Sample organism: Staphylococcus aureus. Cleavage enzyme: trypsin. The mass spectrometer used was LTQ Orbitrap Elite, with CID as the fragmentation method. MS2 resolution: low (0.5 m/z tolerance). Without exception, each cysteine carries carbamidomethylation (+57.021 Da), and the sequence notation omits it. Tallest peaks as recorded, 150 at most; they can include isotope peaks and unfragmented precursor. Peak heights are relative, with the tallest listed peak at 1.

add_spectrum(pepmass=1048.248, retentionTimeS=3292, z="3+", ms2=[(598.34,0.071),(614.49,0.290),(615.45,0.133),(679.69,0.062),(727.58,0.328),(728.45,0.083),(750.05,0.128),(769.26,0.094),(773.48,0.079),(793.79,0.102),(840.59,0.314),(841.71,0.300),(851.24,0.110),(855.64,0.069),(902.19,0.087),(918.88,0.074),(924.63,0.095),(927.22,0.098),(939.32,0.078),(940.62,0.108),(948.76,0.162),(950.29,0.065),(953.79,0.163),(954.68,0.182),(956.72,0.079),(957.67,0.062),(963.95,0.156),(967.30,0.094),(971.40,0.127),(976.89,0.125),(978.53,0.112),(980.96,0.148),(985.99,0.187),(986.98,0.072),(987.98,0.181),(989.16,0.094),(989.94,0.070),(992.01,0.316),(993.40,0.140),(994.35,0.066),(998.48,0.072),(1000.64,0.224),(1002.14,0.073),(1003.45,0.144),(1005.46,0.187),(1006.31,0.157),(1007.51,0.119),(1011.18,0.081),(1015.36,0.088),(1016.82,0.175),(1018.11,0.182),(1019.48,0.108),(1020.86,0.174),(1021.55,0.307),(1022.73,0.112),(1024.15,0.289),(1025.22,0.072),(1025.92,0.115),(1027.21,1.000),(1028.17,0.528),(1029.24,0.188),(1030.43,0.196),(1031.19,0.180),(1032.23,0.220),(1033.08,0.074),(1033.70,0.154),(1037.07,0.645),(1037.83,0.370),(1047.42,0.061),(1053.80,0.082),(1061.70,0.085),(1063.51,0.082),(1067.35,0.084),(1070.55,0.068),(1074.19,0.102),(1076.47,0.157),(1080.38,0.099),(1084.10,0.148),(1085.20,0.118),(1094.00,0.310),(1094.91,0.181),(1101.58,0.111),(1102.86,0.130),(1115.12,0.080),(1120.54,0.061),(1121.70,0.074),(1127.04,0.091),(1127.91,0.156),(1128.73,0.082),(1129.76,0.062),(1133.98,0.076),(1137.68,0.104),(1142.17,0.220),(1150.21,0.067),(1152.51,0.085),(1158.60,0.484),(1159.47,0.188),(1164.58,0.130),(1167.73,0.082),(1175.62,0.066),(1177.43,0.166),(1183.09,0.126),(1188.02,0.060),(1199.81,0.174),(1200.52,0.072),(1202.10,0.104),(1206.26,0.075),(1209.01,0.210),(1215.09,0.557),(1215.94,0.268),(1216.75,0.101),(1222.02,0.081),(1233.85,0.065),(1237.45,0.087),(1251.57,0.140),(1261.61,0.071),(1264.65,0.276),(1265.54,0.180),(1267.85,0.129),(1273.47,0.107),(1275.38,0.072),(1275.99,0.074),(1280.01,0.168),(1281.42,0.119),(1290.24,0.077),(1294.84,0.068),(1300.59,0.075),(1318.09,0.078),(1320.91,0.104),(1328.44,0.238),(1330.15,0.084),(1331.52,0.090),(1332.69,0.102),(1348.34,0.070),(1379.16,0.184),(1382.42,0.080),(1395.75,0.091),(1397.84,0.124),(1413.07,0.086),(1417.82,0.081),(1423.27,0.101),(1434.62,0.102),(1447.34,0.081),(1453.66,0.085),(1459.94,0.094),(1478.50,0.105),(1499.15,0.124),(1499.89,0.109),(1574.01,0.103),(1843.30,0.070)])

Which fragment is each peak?
614.49  y5
727.58  y6
840.59  y7
953.79  y8
1199.81  y10
851.24  y15++
1037.07  y18++
1094.00  y19++
1158.60  y20++
1215.09  y21++
1328.44  y23++
1379.16  y24++
992.01  y26+++
1070.55  b10
1167.73  b11
1499.89  b14
1152.51  b21++
1209.01  b22++
1434.62  b26++
1499.15  b27++
598.34  b6-H2O
615.45  y5 13C
728.45  y6 13C

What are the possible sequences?
VAESTQVLELPFKGDDITM[Oxidation]VLILPKLEK
Estimated confidence: confident
Runners-up: nothing close